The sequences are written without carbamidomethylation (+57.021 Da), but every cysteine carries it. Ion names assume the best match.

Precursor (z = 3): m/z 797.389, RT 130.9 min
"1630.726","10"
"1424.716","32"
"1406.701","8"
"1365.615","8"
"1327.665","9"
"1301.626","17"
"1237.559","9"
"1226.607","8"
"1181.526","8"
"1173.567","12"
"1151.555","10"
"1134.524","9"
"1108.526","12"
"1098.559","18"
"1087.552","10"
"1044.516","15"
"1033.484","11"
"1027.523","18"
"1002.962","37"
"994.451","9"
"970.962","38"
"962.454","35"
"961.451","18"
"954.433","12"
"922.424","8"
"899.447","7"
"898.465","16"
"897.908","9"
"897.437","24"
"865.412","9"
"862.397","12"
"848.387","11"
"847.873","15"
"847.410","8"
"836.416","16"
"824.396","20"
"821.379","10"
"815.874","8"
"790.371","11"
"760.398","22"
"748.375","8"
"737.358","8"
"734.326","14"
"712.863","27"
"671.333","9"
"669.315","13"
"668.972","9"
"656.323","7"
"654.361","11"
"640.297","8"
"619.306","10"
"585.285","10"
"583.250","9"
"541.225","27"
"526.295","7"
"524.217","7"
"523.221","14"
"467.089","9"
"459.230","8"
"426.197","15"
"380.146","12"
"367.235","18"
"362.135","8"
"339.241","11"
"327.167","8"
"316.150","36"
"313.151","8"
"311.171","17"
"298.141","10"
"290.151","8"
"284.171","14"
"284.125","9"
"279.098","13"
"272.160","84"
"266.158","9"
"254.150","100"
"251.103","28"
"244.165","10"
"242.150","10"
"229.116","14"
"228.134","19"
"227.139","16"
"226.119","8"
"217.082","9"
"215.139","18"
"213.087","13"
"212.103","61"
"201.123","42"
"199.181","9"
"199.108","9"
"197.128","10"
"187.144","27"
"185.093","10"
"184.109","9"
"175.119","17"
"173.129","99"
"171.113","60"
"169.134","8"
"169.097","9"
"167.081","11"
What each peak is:
a2 173.129
b2 201.123
b3 316.150
y12 1424.716
y12++ 712.863
y16-NH3++ 897.437
y8 1027.523
y9 1098.559
y2 284.171
internal DYT 380.146
y5 654.361
b3-H2O 298.141
y11 1327.665
y12-H2O 1406.701
y10 1226.607
internal DYT-H2O 362.135
y13++ 748.375
internal PTQ 327.167
y4 526.295
Sequences that fit:
- SIDYTDLSAPTQAEMIQLEHK [0.99]
PTMs: none | Chemical formula: C103H164N26O37S | Calculated mass: 2389.1471 Da | Cleavages seen: 11 of 20 | Measured neutral mass: 2389.145 Da
Looks chimeric with: GITLPNVDDVQEFHSTINSM[Oxidation]R (3+), giving b2 171.113, y1 175.119, b3 272.160, y6 737.358, y7 824.396, y8 961.451, y10 1237.559, y11 1365.615

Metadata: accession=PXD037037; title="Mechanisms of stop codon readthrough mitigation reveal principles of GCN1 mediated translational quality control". The study's record names Caenorhabditis elegans and Homo sapiens. The proteins had been digested by trypsin. How were the spectra acquired? On Q Exactive HF, using HCD.